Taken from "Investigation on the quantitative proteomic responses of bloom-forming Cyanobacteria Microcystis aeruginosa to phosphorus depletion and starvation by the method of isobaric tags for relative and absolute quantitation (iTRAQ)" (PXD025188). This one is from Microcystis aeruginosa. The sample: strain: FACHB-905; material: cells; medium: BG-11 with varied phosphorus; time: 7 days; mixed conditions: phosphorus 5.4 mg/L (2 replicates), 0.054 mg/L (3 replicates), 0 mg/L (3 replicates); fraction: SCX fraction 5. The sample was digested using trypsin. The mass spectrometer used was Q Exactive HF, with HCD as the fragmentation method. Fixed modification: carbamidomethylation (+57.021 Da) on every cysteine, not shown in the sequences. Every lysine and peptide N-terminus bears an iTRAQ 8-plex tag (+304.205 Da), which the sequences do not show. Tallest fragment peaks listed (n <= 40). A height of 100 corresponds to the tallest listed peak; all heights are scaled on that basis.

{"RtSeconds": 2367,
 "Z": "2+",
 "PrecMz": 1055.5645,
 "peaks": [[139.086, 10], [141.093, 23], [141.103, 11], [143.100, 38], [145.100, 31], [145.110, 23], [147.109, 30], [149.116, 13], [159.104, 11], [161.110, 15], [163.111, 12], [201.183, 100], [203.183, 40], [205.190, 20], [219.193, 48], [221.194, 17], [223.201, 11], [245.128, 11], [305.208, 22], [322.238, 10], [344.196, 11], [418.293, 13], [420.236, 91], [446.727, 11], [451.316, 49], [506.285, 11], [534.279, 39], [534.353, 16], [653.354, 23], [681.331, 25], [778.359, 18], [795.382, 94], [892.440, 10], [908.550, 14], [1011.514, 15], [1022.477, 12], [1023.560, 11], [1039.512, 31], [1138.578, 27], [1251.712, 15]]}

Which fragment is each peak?
451.316 = y1+, 420.236 = b1+, 534.279 = b2+, 795.382 = b4+, 892.440 = b5+, 1039.512 = b6+, 1138.578 = b7+, 534.353 = y2-CH4SO+, 908.550 = y5-CH4SO+, 778.359 = b4-NH3+, 1022.477 = b6-NH3+, 506.285 = a2+, 653.354 = a3+, 1011.514 = a6+, 1023.560 = p-CH4SO++, 344.196 = PFV internal, 305.208 = intact tag

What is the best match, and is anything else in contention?
DNFNPFVINFM[Oxidation]K (confidence 99%)